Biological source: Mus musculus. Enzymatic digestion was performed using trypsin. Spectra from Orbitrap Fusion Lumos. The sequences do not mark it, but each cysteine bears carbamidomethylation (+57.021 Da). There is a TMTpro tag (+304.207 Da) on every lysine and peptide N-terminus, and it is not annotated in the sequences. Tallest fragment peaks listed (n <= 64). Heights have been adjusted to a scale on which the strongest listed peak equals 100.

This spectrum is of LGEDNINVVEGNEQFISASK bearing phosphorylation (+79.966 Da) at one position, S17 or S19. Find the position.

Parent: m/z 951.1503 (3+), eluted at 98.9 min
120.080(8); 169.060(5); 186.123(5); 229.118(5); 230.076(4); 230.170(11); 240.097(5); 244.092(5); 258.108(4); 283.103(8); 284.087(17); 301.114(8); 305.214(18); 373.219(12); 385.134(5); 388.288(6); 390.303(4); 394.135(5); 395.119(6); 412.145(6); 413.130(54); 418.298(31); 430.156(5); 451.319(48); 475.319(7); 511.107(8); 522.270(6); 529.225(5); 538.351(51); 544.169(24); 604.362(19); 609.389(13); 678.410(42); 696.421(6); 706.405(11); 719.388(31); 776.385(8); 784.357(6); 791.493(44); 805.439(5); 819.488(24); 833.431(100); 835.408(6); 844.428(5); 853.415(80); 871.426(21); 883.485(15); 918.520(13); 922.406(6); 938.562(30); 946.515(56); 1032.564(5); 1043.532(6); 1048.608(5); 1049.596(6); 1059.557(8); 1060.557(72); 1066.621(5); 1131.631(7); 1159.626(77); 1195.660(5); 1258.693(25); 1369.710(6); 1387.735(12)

Result: site S17, LGEDNINVVEGNEQFIS[+79.9663]ASK. It is S17, and not S19, that fits y2 at 538.351 and y3 at 609.389.

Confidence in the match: near certain
Marked peaks: 120.08 (immonium F), 229.12 (internal VE), 230.08 (internal DN), 240.10 (internal EQ-H2O), 244.09 (internal NE), 258.11 (internal EQ), 283.10 (internal EGN-H2O), 301.11 (internal EGN), 305.21 (tag ion), 390.30 (a1), 418.30 (b1), 430.16 (internal EGNE), 451.32 (y1), 475.32 (b2), 538.35 (y2), 604.36 (b3), 609.39 (y3), 678.41 (y4-H3PO4), 719.39 (b4), 776.39 (y4), 791.49 (y5-H3PO4), 805.44 (a5), 833.43 (b5), 918.52 (a6), 938.56 (y6-H3PO4), 946.52 (b6), 1032.56 (a7), 1043.53 (b7-NH3), 1060.56 (b7), 1066.62 (y7-H3PO4), 1131.63 (a8), 1159.63 (b8), 1195.66 (y8-H3PO4), 1258.69 (b9), 1387.74 (b10)